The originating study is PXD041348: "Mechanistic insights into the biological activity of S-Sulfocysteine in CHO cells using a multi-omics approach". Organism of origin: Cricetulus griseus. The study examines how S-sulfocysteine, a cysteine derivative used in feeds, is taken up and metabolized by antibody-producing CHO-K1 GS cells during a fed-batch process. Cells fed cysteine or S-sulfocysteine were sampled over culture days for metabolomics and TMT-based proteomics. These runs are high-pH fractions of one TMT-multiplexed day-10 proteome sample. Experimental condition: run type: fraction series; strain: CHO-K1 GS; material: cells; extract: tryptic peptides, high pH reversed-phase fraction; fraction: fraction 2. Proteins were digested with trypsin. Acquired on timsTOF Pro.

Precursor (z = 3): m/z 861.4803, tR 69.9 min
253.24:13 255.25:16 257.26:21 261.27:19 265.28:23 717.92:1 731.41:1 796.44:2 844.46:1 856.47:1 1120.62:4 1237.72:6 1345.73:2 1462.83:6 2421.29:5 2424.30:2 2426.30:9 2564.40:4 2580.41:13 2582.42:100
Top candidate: [TMTpro]-ENQEK[TMTpro]PGAPQVSEEK[TMTpro] (90%)
Precursor mass error: +0.8 ppm | Matched intensity: 48% | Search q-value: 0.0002 | Neutral mass: 2581.419 Da | Order not fixed by the main ion series: E1-K5, P6-A8, P9-Q10, S12-K15
Fragment assignments: 796.44 -> y4 | 844.46 -> b10^2 | 1120.62 -> y7 | 1237.72 -> b5 | 1345.73 -> y10 | 1462.83 -> b8 | 2582.42 -> precursor